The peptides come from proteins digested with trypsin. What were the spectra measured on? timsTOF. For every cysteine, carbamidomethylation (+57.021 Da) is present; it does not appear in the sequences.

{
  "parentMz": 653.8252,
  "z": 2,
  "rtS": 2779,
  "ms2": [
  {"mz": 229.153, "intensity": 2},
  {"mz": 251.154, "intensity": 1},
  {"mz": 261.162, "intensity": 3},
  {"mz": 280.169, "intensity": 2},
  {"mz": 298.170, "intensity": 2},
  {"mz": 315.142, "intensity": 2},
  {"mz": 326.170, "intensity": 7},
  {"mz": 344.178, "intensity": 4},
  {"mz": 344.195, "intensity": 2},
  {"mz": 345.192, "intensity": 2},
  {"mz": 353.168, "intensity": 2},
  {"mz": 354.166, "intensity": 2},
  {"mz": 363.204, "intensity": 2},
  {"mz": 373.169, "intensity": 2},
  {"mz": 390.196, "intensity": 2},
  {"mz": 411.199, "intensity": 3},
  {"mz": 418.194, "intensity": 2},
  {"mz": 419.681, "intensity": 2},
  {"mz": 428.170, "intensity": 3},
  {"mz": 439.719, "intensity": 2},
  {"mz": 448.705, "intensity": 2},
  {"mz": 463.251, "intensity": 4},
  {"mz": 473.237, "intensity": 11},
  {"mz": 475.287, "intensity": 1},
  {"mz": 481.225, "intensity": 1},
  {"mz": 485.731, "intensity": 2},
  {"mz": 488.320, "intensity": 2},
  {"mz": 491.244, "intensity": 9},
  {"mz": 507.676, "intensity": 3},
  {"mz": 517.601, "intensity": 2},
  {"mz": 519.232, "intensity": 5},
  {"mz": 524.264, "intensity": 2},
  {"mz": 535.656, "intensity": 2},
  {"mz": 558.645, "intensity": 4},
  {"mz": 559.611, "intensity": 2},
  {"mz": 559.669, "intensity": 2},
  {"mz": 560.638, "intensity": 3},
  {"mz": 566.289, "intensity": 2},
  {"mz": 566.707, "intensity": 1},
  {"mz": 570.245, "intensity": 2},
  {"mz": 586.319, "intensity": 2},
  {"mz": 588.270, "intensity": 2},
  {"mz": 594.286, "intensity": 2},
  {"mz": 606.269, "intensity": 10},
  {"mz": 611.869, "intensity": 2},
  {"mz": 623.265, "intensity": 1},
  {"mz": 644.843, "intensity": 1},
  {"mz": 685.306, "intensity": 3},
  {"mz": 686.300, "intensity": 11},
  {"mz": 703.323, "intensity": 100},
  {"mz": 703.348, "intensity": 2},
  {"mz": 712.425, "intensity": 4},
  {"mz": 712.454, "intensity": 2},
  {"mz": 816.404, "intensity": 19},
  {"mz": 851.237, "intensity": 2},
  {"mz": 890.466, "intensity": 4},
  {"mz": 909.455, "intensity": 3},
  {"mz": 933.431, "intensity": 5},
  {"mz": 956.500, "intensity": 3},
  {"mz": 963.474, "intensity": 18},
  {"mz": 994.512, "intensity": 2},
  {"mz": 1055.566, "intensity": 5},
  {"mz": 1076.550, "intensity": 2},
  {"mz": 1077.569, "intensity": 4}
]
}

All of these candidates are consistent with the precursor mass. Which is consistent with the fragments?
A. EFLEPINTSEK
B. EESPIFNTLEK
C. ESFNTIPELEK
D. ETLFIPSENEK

Selected: D, ETLFIPSENEK. Matched ions (b and y): 1 for A, 1 for B, 0 for C and 9 for D.

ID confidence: firm
Peak identities:
390.20,y3
519.23,y4
606.27,y5
703.32,y6
816.40,y7
963.47,y8
1076.55,y9
344.18,b3
491.24,b4
373.17,y3-NH3
588.27,y5-H2O
685.31,y6-H2O
686.30,y6-NH3
326.17,b3-H2O
473.24,b4-H2O
586.32,b5-H2O
463.25,a4
475.29,TLFI internal
Probable second peptide in the scan: HLVDEPQNLIK [z=2] - b5 594.29, y6 712.43, b8 933.43, y8 956.50, y9 1055.57